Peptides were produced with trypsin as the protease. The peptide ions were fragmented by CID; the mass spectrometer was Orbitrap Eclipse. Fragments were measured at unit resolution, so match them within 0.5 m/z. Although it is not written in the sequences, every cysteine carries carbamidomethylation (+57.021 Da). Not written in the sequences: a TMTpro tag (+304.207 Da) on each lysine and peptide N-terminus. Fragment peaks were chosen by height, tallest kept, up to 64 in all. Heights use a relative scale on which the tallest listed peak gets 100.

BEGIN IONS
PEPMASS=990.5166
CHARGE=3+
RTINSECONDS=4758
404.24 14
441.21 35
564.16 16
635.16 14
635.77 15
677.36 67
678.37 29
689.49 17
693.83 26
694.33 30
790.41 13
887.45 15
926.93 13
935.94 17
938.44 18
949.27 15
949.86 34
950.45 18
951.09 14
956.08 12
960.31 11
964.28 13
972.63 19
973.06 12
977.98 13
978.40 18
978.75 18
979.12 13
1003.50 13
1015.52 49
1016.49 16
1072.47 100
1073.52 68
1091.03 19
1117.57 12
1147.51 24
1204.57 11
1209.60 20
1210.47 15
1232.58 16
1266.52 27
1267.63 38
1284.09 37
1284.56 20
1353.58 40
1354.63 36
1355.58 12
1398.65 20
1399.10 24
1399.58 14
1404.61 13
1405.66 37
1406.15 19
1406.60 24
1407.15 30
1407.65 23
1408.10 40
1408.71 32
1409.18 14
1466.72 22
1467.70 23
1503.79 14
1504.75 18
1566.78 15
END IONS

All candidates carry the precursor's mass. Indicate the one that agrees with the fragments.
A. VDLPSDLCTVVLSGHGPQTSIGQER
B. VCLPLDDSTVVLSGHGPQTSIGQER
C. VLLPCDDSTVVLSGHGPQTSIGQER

Choose B, VCLPLDDSTVVLSGHGPQTSIGQER. b and y ions matched to peaks: 18 for A, 23 for B and 21 for C.

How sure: 0.99
Fragment ions: y7 790.41; y9 1015.52; y10 1072.47; y11 1209.60; y12 1266.52; y13 1353.58; y14 1466.72; y18++ 926.93; y22++ 1147.51; y24++ 1284.09; b1 404.24; b2 564.16; b5 887.45; b7 1117.57; b8 1204.57; b10 1404.61; b11 1503.79; b15++ 949.86; b16++ 977.98; b18++ 1091.03; b24++ 1398.65; b3 or y13++ 677.36; y9 13C 1016.49; y10 13C 1073.52; y11 13C 1210.47; y13 13C 1354.63; y14 13C 1467.70